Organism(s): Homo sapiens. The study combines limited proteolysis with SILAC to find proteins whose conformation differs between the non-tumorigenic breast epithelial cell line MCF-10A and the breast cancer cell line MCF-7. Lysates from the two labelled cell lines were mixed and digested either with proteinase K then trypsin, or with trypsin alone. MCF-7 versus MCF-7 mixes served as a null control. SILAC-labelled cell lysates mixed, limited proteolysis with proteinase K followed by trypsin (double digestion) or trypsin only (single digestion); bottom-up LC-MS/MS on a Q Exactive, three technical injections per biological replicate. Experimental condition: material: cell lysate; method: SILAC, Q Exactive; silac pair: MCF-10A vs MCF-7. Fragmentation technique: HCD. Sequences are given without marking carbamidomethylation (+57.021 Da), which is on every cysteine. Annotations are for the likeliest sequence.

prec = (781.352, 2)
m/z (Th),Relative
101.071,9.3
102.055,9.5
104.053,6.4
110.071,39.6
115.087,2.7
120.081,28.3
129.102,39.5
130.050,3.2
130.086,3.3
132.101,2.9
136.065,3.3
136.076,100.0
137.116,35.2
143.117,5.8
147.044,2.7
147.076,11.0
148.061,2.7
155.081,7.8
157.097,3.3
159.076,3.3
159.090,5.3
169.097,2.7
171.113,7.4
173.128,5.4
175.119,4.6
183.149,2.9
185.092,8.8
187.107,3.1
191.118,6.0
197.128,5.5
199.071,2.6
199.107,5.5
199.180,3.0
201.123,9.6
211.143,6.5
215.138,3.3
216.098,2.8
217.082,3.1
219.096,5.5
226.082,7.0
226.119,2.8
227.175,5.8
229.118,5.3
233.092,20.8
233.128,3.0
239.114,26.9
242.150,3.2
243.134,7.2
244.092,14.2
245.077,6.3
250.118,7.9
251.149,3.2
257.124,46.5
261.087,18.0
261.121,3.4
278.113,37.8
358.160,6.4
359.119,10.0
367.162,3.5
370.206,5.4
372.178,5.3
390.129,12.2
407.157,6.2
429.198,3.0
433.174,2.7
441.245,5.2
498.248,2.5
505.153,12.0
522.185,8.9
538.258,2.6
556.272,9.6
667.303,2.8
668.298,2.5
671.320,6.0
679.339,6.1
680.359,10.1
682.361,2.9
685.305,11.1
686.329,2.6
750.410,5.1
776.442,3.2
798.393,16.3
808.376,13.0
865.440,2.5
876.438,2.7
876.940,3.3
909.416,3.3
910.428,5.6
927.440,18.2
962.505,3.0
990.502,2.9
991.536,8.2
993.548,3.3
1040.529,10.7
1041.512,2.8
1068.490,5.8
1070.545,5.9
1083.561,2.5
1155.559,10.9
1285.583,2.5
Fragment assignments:
| m/z | ion |
|---|---|
| 257.124 | y(2) |
| 370.206 | y(3) |
| 441.245 | y(4) |
| 556.272 | y(5) |
| 685.305 | y(6) |
| 798.393 | y(7) |
| 927.440 | y(8) |
| 1040.529 | y(9) |
| 1155.559 | y(10) |
| 278.113 | b(2) |
| 407.157 | b(3) |
| 522.185 | b(4) |
| 102.055 | y(1)-H2O |
| 239.114 | y(2)-H2O |
| 538.258 | y(5)-H2O |
| 667.303 | y(6)-H2O |
| 909.416 | y(8)-H2O |
| 261.087 | b(2)-NH3 |
| 390.129 | b(3)-NH3 |
| 505.153 | b(4)-NH3 |
| 250.118 | a(2) |
| 201.123 | int. DL-CO |
| 215.138 | int. LE-CO |
| 216.098 | int. NE-CO |
| 217.082 | int. ED-CO |
| 226.082 | int. NE-H2O |
| 229.118 | int. DL |
| 243.134 | int. LE |
| 244.092 | int. NE |
| 245.077 | int. ED |
| 251.149 | int. IH |
| 358.160 | int. EDL |
| 359.119 | int. NED |
| 372.178 | int. ELE |
| 429.198 | int. LEDA |
| 110.071 | H immonium |
| 136.076 | Y immonium |
Peptide matches: {"YNEDLELEDAIHT": "high"}
PTMs: none | Formula: C67H100N16O27 | Share of listed intensity explained: 56% | Source protein: Proteasome subunit alpha type-2 (PSMA2, P25787) | Location: 178-190 | Organism: Homo sapiens | Stretches of unproven order: Y1-N2, H12-T13